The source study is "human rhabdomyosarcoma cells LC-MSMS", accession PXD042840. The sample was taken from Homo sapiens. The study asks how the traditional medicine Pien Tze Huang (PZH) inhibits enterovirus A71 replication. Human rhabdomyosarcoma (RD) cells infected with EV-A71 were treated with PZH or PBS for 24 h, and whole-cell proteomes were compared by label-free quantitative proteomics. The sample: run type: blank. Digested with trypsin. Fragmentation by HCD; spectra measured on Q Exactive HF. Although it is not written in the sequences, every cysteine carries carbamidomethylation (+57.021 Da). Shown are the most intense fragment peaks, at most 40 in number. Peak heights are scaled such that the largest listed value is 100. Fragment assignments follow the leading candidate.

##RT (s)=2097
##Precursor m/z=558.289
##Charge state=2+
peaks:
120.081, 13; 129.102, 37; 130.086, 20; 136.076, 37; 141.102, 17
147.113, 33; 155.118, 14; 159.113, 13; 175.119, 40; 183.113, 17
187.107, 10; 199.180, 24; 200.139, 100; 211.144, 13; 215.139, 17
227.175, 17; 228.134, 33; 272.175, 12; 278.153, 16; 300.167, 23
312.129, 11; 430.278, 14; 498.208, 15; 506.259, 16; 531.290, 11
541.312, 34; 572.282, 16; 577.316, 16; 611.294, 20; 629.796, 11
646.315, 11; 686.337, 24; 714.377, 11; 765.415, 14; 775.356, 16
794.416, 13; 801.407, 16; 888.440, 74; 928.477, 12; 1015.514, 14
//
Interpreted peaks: 147.11 is y_1 | 278.15 is y_2 | 577.32 is y_4 | 714.38 is y_5 | 801.41 is y_6 | 888.44 is y_7 | 228.13 is b_2 | 129.10 is y_1-H2O | 130.09 is y_1-NH3 | 200.14 is a_2 | 312.13 is int. SSH | 498.21 is int. SSHW
Plausible peptides:
1. NLSSHWLMK	0.99
Modifications: none
Monoisotopic mass: 1114.5593 Da
Intensity explained: 44%
From protein: Thymocyte nuclear protein 1 (THYN1, Q9P016)
Residues: 52-60
Protein's organism: Homo sapiens
Measured neutral mass: 1114.563 Da